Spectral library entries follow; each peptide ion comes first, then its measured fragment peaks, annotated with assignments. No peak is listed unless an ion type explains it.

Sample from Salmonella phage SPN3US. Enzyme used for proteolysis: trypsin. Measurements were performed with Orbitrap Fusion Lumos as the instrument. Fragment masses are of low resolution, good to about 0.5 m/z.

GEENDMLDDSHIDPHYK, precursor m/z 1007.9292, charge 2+
110.13 13 imm H
129.14 15 y(1)-H2O
147.19 9 y(1)
159.07 8 a(2)
187.17 16 b(2)
310.30 32 y(2)
447.27 19 y(3)
526.33 12 y(4)-H2O
544.33 100 y(4)
659.36 16 y(5)
793.51 13 y(13)++
996.53 12 y(8)
998.88 22 precursor-H2O++
1226.47 12 y(10) or b(11)-NH3
Reliability: 0.99

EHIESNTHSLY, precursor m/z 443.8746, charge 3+
110.22 30 imm H
136.14 100 imm Y
182.15 58 y(1)
249.13 37 b(2)-H2O
267.20 39 b(2)
362.27 14 b(3)-H2O
380.25 18 b(3)
465.88 14 b(8)-H2O++
474.86 13 b(8)++
509.34 43 b(4)
518.38 13 b(9)++
578.30 11 b(5)-H2O
793.42 8 b(7)-H2O
Reliability: 0.99

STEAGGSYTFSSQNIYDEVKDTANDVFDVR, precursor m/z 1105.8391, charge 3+
136.06 8 imm Y
161.13 9 a(2)
171.07 42 b(2)-H2O
175.12 14 y(1)
189.12 17 b(2)
274.27 100 y(2)
300.17 46 b(3)-H2O
318.07 23 b(3)
371.24 12 y(3)-H2O or b(4)-H2O
389.09 18 b(4) or y(3)
485.26 13 b(6)-H2O
501.28 8 b(10)++
536.27 13 y(4)
635.32 31 y(5)
636.27 12 y(5) iso1
640.34 9 y(11)++
750.40 12 y(6)
864.41 15 y(7)
935.48 10 y(8)
949.81 7 y(16)++
1036.36 17 y(9)
1151.57 19 y(10)
1152.56 8 y(10) iso1
1158.25 10 y(20)++
1231.74 7 y(21)++
1279.50 11 y(11)
Reliability: 0.99

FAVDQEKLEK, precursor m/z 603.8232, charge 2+
147.16 22 y(1)
191.15 89 a(2)
219.17 100 b(2)
258.13 20 y(2)-H2O
276.18 11 y(2)
318.21 7 b(3)
371.29 8 y(3)-H2O
389.27 15 y(3)
445.27 21 y(7)++
494.85 30 y(8)++
499.30 7 y(4)-H2O
517.32 20 y(4)
530.45 19 y(9)++
628.33 8 y(5)-H2O
646.31 16 y(5)
757.35 13 y(6)-NH3
774.38 21 y(6)
872.34 6 y(7)-NH3
889.36 66 y(7)
890.33 7 y(7) iso1
913.38 6 b(8)-H2O
988.45 45 y(8)
1059.48 15 y(9)
Reliability: 0.99

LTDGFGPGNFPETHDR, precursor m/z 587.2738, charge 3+
120.13 36 imm F
175.20 20 y(1)
187.15 37 a(2)
197.19 9 b(2)-H2O
215.17 25 b(2)
290.22 8 y(2)
377.76 17 y(6)++
427.28 9 y(3)
528.27 21 y(4)
573.32 12 b(6)-H2O
613.86 41 y(11)++
657.30 10 y(5)
715.89 9 y(13)++
754.33 100 y(6)
755.31 17 y(6) iso1
901.41 24 y(7)
1015.42 8 y(8)
1169.49 9 y(10)
Reliability: 0.99